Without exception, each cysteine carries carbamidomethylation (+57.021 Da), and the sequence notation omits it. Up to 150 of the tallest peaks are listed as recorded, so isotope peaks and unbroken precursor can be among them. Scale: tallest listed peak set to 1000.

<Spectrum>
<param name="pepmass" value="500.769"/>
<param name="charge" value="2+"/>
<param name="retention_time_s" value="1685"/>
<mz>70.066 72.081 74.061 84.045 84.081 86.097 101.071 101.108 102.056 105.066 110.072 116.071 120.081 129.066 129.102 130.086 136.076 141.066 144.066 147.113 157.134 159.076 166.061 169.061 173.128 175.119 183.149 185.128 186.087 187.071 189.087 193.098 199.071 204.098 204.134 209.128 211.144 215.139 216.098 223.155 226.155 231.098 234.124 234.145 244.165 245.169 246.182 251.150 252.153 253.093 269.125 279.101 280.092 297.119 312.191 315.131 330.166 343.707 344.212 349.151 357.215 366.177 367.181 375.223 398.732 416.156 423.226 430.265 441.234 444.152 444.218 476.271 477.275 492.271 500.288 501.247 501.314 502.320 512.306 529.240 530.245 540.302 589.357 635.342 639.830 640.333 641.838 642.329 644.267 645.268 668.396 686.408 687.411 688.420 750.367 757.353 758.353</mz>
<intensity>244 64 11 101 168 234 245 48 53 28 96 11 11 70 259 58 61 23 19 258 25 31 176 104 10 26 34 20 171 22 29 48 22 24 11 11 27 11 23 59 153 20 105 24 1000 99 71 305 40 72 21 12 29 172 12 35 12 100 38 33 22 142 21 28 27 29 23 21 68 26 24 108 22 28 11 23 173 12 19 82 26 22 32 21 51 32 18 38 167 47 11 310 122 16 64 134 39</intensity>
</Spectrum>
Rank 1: EGQPLTEVK - near certain, 99%
Formula: C43H73N11O16
Monoisotopic mass: 999.5237 Da
Matched intensity: 43%
Bonds covered: 7 of 8
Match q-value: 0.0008
From protein: Elongation factor 2 (GL50803_0017570, A8BU59)
Protein positions: 817-825
Species: Giardia intestinalis
Order not fixed by the main ion series: E1-G2
Peaks accounted for:
  686.408 y6+
  129.102 y1-H2O+
  147.113 y1+
  101.071 imm. Q
  70.066 imm. P
  86.097 imm. L/I
  297.119 b3-H2O+
  84.081 imm. K-NH3
  687.411 y6+ 13C
  476.271 y4+
  169.061 b2-H2O+
  84.045 imm. E-H2O
  343.707 y6++
  246.182 y2+
  441.234 internal PLTE
  72.081 imm. V
  130.086 y1-NH3+
  102.056 a1+
  101.108 imm. K
  344.212 y6++ 13C
  315.131 b3+
  589.357 y5+
  159.076 a2+
  375.223 y3+
  398.732 y7-H2O++
  540.302 internal PLTEV
  477.275 y4+ 13C
  357.215 y3-H2O+
  187.071 b2+
  688.420 y6+ 13C2
  312.191 internal PLT
  330.166 internal TEV
  74.061 imm. T
  668.396 y6-H2O+
Probably co-isolated: IHDYIDPK, 2+, precursor 500.76. Ions: y2+ 244.165, b2+ 251.150, b3+ 366.177, b4+ 529.240, y5+ 635.342, b5+ 642.329, y6+ 750.367, b6+ 757.353

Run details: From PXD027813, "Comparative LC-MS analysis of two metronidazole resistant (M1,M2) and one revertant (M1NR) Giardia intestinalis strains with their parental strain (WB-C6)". The origin of the sample is Giardia lamblia ATCC 50803. Sample details: material: trophozoite cells; medium: TYI-S-33; strain: WB-C6; genotype: parental, metronidazole sensitive. Digestion was done with trypsin. Peptides were fragmented with HCD and the spectra were recorded on Q Exactive Plus.